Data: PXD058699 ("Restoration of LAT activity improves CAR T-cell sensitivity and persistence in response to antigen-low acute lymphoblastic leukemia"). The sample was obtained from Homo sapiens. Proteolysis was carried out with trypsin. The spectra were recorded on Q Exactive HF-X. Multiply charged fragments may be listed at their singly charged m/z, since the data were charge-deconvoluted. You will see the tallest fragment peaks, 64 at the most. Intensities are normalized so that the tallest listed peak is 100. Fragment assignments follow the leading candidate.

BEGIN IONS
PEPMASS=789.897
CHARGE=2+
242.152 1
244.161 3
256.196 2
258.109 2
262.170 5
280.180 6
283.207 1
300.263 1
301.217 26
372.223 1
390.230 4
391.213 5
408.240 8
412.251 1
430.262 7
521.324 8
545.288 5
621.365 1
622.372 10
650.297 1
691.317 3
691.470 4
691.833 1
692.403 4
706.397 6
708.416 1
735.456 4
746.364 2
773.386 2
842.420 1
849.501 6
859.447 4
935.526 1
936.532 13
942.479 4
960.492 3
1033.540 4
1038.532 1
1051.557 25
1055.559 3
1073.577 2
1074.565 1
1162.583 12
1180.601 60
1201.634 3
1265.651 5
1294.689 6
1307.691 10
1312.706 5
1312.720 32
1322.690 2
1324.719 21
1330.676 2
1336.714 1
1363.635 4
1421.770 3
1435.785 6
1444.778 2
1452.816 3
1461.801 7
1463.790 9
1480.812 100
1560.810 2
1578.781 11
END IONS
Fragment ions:
280.18 → y2 +EK(+4.03)
408.24 → y3 +Q
521.32 → y4 +L
622.37 → y5 +T
735.46 → y6 +L
849.50 → y7 +N
936.53 → y8 +S
1051.56 → y9 +D
1180.60 → y10 +E
1312.72 → y11 +K(+4.03)
706.40 → y12(2+) +V
262.17 → y2-18
390.23 → y3-18
391.21 → y3-17
1033.54 → y9-18
1162.58 → y10-18
301.22 → b3-98
430.26 → b4-98
545.29 → b5-98
746.36 → b7-98
859.45 → b8-98
960.49 → b9-98
1073.58 → b10-98
1201.63 → b11-98
1330.68 → b12-98
1578.78 → precursor
242.15 → internal LQ
258.11 → internal QE
Best candidate: S(+79.97)VK(+4.03)EDSNLTLQEK(+4.03) (confident, 99%)
Mods: phosphorylation on S1, a SILAC label on K3 and a SILAC label on K13; Formula: C62H100[2H]8N17O28P; Calculated monoisotopic mass: 1577.7789 Da; Explained intensity: 55%; Protein: Ras GTPase-activating-like protein IQGAP1 (IQGAP1, P46940); Location: 1443-1455; Stretches of unproven order: E12-K13